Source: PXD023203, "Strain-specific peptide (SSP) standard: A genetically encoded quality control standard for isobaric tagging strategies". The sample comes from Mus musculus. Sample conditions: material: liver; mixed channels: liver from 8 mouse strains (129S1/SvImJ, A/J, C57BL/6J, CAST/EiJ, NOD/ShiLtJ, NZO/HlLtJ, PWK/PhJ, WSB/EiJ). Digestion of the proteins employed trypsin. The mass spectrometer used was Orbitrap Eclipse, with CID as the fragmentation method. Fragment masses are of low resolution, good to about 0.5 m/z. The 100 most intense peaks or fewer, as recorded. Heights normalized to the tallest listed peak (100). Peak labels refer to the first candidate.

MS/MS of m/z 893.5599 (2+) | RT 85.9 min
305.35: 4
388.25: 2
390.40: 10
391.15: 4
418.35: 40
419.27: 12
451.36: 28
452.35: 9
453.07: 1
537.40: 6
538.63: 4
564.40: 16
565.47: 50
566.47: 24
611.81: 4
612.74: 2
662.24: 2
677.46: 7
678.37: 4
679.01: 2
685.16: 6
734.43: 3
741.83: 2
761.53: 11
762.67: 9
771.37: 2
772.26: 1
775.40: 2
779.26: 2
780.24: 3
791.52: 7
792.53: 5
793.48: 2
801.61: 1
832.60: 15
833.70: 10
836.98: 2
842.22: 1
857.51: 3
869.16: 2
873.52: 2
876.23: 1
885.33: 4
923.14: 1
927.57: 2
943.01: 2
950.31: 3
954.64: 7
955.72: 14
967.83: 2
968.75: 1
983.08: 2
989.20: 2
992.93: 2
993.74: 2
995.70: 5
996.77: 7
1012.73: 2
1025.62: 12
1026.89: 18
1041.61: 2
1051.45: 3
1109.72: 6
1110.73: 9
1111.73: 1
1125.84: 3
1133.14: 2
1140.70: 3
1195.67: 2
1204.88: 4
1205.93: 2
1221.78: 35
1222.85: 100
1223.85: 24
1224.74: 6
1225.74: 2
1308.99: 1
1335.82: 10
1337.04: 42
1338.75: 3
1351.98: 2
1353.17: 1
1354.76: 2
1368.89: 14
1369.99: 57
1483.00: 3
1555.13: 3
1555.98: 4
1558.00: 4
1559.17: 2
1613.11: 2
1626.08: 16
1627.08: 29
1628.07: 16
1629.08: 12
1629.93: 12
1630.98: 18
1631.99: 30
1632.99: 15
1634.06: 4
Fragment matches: 1222.85 [b8], 565.47 [b2], 418.35 [b1], 1221.78 [y8], 451.36 [y1], 566.47 [b2+i], 1223.85 [b8+i], 564.40 [y2], 832.60 [b5], 1368.89 [y9], 419.27 [b1+i], 1025.62 [y6], 761.53 [b4], 833.70 [b5+i], 1335.82 [b9], 390.40 [a1], 452.35 [y1+i], 954.64 [y5], 791.52 [y4], 677.46 [y3], 685.16 [y9^2], 537.40 [a2], 1109.72 [b7], 995.70 [b6], 792.53 [y4+i], 678.37 [y3+i]
Assignment: (+304.21)-LFPVAYNLIK(+304.21) - 99%
Modifications: a TMTpro tag on the N-terminus and a TMTpro tag on K10; Calculated monoisotopic mass: 1785.1050 Da; Intensity explained: 52%; Protein: SEC14-like protein 2 (Sec14l2, Q99J08); Organism: Mus musculus; Observed mass: 1785.105 Da; Residues whose order the peaks leave open: P3-V4